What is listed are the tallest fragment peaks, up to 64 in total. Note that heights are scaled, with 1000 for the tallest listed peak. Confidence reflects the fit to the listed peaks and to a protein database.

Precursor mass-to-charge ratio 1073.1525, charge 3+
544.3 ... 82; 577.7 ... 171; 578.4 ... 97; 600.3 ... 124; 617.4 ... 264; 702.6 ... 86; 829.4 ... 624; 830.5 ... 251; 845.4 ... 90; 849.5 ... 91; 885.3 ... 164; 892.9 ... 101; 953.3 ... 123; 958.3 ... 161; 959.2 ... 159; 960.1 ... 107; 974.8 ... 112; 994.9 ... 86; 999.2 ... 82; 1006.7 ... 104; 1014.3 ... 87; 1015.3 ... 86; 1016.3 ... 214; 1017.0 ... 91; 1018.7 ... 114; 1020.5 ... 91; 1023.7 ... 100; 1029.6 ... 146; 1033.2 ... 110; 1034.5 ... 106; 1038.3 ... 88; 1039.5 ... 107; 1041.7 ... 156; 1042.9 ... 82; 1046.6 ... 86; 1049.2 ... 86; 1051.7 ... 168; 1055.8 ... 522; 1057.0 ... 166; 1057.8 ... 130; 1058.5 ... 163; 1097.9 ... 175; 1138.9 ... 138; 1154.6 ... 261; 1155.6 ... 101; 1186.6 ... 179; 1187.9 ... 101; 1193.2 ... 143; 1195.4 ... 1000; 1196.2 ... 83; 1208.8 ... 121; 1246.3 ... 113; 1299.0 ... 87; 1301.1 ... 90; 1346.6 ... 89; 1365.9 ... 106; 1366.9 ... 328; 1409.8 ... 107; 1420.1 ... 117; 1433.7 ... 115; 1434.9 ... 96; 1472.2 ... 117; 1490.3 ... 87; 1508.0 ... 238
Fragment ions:
mz,ion
600.3,y6-NH3
617.4,y6
829.4,y8
830.5,y8 iso1
849.5,y16++
892.9,y17++
1029.6,y20++
1039.5,y10-H2O
1154.6,y11
1155.6,y11 iso1
1195.4,b25++
1301.1,b27++
1366.9,y28++
1433.7,b16
1434.9,b16 iso1
1472.2,b30++
1508.0,b31++
Putative IDs:
  LSVSVTGAEN[Deamidated]GSGDSASLADDEPDIPDPMNAGK | very weak, 35%

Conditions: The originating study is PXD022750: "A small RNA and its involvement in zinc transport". Species sampled: Haloferax volcanii. Sample details: strain: H66; genotype: wild type; material: cells; extract: cytosolic fraction; medium: Hv-Ca medium with uracil; time: exponential phase (OD650 0.6-0.74). Proteins were subjected to digestion with trypsin. MS instrument: LTQ Orbitrap Velos | fragmentation: CID. Fragments were measured at unit resolution, so match them within 0.5 m/z.